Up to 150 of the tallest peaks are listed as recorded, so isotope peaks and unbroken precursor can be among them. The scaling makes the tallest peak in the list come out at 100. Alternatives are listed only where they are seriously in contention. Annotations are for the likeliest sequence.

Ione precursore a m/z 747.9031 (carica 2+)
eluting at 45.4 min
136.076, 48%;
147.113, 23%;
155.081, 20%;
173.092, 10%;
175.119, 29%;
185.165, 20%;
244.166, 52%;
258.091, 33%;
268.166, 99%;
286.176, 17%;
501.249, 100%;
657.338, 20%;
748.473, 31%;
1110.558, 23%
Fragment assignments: 147.113 y1; 244.166 y2; 501.249 y4; 657.338 y6; 1110.558 y11; 173.092 b2; 286.176 b3; 155.081 b2-H2O; 268.166 b3-H2O; 258.091 internal PC[+57.0215]
Top hit: ATLVGPDALGVPC[+57.0215]PK
Assignment confidence: confident
Other possibilities: nothing close
Mods: carbamidomethylation on C13
Precursor error: +0.3 ppm
Matched intensity: 76%
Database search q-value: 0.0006

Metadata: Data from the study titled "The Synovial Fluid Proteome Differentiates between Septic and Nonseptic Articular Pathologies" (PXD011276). Species: Equus caballus. Sample conditions: material: synovial fluid; health: healthy; collection: post mortem, abattoir; extract: ProteoMiner low-abundance protein enrichment, on-bead tryptic digest. The proteins had been digested by trypsin. Spectra were acquired on Q Exactive.